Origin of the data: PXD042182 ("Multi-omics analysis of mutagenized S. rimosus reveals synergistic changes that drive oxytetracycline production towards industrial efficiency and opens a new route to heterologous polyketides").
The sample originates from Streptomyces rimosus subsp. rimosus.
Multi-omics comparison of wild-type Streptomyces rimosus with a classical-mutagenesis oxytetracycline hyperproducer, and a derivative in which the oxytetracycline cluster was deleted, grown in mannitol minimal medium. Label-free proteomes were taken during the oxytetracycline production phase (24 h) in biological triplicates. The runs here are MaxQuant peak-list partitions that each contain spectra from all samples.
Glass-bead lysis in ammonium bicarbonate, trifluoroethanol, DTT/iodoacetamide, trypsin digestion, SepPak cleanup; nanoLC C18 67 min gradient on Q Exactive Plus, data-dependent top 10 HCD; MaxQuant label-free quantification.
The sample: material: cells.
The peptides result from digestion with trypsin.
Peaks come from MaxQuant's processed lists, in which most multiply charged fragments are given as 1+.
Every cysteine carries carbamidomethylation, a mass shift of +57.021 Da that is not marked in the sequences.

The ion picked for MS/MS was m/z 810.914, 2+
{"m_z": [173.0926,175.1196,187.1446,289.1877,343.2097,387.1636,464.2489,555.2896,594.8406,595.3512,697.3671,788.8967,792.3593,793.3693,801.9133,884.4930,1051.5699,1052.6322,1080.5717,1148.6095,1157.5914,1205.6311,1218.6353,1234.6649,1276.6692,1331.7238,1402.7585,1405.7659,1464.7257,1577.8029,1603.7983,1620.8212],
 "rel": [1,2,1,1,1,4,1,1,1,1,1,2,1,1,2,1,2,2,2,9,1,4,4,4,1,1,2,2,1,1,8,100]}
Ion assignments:
| m/z | ion |
|---|---|
| 175.12 | y1+ |
| 464.25 | y4+ |
| 1234.66 | y12+ |
| 1464.73 | y14+ |
| 387.16 | b3+ |
| 884.49 | b8+ |
| 1157.59 | b11+ |
| 801.91 | parent-H2O++ |
| 1620.82 | parent+ |
Best match: RDDTAVLISGETSTR (0.90)
Mods: none
Share of listed intensity explained: 70%
Bond coverage: 5 of 14
Order taken from the database: T4-I8, S9-E11, T12-T14